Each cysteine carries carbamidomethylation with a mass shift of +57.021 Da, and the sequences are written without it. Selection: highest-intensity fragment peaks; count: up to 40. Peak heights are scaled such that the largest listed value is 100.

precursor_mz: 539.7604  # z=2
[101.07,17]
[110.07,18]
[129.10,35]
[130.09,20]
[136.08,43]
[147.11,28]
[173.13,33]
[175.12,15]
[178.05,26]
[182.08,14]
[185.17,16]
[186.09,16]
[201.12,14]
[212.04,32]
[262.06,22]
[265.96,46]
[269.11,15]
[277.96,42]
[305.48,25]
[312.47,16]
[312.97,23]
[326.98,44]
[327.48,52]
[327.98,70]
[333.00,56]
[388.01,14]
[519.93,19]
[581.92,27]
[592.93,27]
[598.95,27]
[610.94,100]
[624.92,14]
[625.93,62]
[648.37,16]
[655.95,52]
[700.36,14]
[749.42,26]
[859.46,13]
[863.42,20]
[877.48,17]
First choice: NTYMHWVK, 0.90
Modified residues: none; Molecular formula: C50H71N13O12S; Explained intensity: 15%; Backbone bonds with an ion: 3 of 7; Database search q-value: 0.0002; Order not shown by the fragments: N1-T2, M4-V7
Peak labels:
- 110.07: imm. H
- 129.10: y1-H2O
- 130.09: y1-NH3
- 136.08: imm. Y
- 147.11: y1
- 700.36: y5
- 863.42: y6

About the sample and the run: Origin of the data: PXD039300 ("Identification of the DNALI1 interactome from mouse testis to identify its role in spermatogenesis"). The sample was sourced from Mus musculus. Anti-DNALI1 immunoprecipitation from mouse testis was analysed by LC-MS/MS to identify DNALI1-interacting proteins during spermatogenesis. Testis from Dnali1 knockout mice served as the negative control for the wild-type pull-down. Sample conditions: material: testis; genotype: wild type; treatment: anti-DNALI1 immunoprecipitation; extract: anti-DNALI1 immunoprecipitate; method: Orbitrap Fusion HCD DDA. For digestion, trypsin was used. Fragment m/z values are singly charged equivalents where a charge could be assigned, and as recorded otherwise.